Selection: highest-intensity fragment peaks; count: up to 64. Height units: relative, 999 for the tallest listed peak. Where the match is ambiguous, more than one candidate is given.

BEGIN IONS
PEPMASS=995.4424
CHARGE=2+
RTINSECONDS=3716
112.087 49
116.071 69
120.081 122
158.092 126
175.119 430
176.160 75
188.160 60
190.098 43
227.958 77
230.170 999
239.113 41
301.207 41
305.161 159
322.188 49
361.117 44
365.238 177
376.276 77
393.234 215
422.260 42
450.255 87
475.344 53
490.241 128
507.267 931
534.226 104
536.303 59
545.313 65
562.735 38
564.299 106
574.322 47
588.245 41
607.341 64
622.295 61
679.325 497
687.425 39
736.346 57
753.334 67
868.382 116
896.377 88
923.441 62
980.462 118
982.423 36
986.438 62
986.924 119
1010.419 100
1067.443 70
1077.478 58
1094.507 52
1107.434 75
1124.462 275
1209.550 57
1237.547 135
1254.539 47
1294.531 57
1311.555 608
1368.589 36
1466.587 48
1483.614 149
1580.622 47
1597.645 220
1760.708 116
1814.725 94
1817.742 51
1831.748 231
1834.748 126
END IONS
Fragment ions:
175.119: y1+ +R
322.188: y2+ +F
507.267: y4+ +NA
622.295: y5+ +D
753.334: y6+ +M
923.441: y8+ +GL
980.462: y9+ +G
1094.507: y10+ +N
1254.539: y11+ +C[+57.0215]
1311.555: y12+ +G
393.234: b1+ +[+229.1629]-Y
450.255: b2+ +G
564.299: b3+ +N
679.325: b4+ +N[+0.9840]
736.346: b5+ +G
896.377: b6+ +C[+57.0215]
1010.419: b7+ +N
1067.443: b8+ +G
1124.462: b9+ +G
1237.547: b10+ +L
1368.589: b11+ +M
1483.614: b12+ +D
1597.645: b13+ +N
158.092: y1-NH3+
305.161: y2-NH3+
490.241: y4-NH3+
1077.478: y10-NH3+
1294.531: y12-NH3+
1107.434: b9-NH3+
1466.587: b12-NH3+
1580.622: b13-NH3+
365.238: a1+
422.260: a2+
536.303: a3+
868.382: a6+
982.423: a7+
1209.550: a10+
986.438: prec-H2O++
986.924: prec-NH3++
361.117: int MDN
112.087: Imm-R-NH3
120.081: Imm-F
230.170: tag ion
Proposed sequence: [+229.1629]-YGNN[+0.9840]GC[+57.0215]NGGLMDNAFR, probability 99%
Modified residues: a TMT 6/10/11-plex tag on the N-terminus, deamidation on N4 and carbamidomethylation on C6
Formula: C79[13C]4H125N24[15N]O28S2
Bonds covered: 15 of 15
Residues whose order the peaks leave open: none

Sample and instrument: The biological source of the sample is Drosophila melanogaster. Recorded for this sample: material: embryos; time: 18-24 h after egg laying; extract: anti-HA immunoprecipitation; mixed conditions: BRWD3-HA IP and Oregon-R control IP, 3 replicates each. Protein digestion was performed with trypsin. Setup: Orbitrap Fusion, HCD.